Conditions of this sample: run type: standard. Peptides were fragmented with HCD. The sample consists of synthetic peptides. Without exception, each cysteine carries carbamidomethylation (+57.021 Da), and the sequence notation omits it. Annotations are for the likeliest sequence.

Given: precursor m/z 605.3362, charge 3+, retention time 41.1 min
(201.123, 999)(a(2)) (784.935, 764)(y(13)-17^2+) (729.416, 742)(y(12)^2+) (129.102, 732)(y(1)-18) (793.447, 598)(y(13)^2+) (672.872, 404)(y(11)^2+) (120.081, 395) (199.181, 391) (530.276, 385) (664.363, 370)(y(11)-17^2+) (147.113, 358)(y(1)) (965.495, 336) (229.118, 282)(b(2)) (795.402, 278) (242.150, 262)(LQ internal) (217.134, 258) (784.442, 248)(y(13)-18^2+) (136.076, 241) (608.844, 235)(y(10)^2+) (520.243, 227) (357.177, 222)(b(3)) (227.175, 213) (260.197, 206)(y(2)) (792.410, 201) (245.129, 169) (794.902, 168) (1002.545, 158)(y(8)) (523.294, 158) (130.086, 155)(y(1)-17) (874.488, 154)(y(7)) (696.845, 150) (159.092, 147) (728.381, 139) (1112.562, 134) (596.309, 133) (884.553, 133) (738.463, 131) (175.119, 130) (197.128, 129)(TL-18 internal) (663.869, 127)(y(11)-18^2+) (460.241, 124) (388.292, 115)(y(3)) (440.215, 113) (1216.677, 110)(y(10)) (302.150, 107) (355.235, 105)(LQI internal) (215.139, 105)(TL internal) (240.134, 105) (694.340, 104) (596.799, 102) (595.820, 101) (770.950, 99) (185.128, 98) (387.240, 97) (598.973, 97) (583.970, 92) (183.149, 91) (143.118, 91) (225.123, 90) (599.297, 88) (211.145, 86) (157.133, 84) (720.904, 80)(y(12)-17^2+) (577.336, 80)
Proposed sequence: DLQIQTLQEEEVKLK
P(correct): 99%
Alternative assignments: none
Chemical formula: C79H136N20O28
Monoisotopic mass: 1812.9833 Da
Error: +1.9 ppm
Matched intensity: 55%
Observed mass: 1812.987 Da
Order taken from the database: D1-L2, T6-L7, E9-V12